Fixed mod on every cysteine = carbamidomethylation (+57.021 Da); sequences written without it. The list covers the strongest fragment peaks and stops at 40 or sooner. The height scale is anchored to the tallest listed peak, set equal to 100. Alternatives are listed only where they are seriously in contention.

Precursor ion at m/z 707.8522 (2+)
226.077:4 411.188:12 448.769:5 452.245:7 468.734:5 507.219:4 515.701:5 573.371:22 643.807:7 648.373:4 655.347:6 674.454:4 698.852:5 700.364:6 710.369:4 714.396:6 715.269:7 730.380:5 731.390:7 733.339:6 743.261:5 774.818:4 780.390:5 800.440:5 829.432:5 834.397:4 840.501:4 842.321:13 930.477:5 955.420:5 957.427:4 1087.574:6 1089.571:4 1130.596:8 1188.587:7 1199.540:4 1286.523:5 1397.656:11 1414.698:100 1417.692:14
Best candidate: [-17.0265]-QYDESHVITALR - strong, 90%
Formula: C62H95N17O21 | Precursor mass error: +0.7 ppm | Matched intensity: 43% | Cleavages seen: 4 of 11 | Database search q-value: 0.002 | Species: Mus musculus | Order not shown by the fragments: Q1-E4, S5-H6, T9-R12
Ion assignments: 1414.698 -> precursor+; 573.371 -> y5+; 715.269 -> a6+; 448.769 -> y8++; 743.261 -> b6+; 698.852 -> precursor-H2O++; 955.420 -> b8+

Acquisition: organism=Mus musculus. Experimental condition: material: sperm from caudal epididymis; time: 8 weeks old; multiplexed genotypes: Tmem232 knockout and wild type. enzyme=trypsin. Measured on timsTOF Pro. Multiply charged fragments may be listed at their singly charged m/z, since the data were charge-deconvoluted.